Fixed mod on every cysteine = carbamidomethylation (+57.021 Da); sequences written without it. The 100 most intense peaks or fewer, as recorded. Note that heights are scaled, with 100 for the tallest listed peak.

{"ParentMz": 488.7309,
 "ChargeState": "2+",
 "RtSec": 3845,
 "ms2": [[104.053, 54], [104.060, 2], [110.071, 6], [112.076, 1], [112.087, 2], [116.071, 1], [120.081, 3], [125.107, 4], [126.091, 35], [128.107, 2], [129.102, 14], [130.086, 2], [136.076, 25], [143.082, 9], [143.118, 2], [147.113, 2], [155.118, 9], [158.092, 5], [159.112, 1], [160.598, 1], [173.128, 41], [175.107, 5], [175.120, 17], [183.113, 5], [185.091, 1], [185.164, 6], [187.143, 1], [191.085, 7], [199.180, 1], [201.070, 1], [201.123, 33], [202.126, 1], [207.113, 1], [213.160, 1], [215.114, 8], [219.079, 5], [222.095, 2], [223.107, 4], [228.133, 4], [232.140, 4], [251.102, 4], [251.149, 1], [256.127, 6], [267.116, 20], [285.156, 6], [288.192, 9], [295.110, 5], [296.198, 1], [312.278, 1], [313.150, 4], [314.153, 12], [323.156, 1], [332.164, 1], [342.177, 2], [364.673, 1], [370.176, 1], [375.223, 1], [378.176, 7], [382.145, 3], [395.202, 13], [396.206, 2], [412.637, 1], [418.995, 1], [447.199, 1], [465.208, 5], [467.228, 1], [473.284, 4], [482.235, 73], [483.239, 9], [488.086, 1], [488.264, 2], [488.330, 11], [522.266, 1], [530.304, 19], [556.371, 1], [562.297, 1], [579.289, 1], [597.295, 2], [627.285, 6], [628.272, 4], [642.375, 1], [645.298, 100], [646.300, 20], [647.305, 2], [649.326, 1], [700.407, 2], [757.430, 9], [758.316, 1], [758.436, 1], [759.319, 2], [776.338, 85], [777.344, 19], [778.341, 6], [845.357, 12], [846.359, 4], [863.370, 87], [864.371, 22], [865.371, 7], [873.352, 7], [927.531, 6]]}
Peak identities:
y1: 175.120
y2: 232.140
y3: 395.202
y4: 482.235
y5: 645.298
y5 2+: 323.156
y6: 776.338
y7: 863.370
b2: 201.123
b3: 332.164
y1-NH3: 158.092
y2-NH3: 215.114
y3-NH3: 378.176
y4-NH3: 465.208
y5-H2O: 627.285
y5-NH3: 628.272
y6-NH3: 759.319
y7-H2O: 845.357
b2-H2O: 183.113
b3-H2O: 314.153
a2: 173.128
int. SM-CO: 191.085
int. SM-H2O: 201.070
int. SM: 219.079
int. YS-CO: 223.107
int. YS: 251.102
int. MY-CO: 267.116
int. MY: 295.110
int. SMY: 382.145
imm. M: 104.053
imm. R-NH3: 112.087
imm. Y: 136.076
b2 isotope: 202.126
y3 isotope: 396.206
y4 isotope: 483.239
y5 isotope: 646.300
y5 2nd isotope: 647.305
y6 isotope: 777.344
y6 2nd isotope: 778.341
y7-H2O isotope: 846.359
y7 isotope: 864.371
y7 2nd isotope: 865.371
Suggested sequence: LSMYSYGR [99%]
Mods: none
Calculated mass: 975.4484 Da
Error: -1.2 ppm
Explained intensity: 76%
Backbone bonds with an ion: 7 of 7
Protein: Actin-like protein 7A (ACTL7A, Q9Y615)
Location: 204-211
Precursor neutral mass: 975.447 Da

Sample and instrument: Biological source: Homo sapiens. Conditions of this sample: material: ejaculated spermatozoa. For digestion, trypsin was used. Which fragmentation method? HCD.